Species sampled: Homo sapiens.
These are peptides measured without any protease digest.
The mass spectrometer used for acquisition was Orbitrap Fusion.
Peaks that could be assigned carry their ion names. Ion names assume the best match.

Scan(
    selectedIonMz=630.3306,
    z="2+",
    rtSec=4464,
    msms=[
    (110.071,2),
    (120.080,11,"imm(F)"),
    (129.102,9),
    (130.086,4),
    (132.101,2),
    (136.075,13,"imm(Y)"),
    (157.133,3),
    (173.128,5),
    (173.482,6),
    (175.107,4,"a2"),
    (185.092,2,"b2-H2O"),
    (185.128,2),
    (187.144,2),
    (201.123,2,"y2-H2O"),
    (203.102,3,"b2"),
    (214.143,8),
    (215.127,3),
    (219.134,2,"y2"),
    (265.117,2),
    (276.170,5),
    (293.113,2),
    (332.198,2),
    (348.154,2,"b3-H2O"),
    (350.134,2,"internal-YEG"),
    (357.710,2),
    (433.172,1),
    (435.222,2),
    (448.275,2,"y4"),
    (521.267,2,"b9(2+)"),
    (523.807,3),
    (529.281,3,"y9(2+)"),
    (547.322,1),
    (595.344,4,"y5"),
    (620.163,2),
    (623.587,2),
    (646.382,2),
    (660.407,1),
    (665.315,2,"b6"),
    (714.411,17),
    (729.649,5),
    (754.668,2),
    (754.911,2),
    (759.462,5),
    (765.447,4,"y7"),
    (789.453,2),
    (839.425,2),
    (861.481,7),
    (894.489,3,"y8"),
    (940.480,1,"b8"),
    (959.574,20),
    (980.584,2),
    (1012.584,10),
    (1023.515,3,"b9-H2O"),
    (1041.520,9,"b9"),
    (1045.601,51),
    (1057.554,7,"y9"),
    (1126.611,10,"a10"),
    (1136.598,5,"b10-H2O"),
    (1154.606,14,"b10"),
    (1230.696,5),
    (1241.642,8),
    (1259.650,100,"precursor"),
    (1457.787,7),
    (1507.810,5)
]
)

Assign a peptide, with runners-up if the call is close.
1. TTYEGIFKTLS (prob. 99%)

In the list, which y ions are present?
y2, y4, y5, y7, y8 and y9.

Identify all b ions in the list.
b2, b6, b8, b9 and b10.

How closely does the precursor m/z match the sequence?
theoretical_mz=630.3295; error=+1.7 ppm.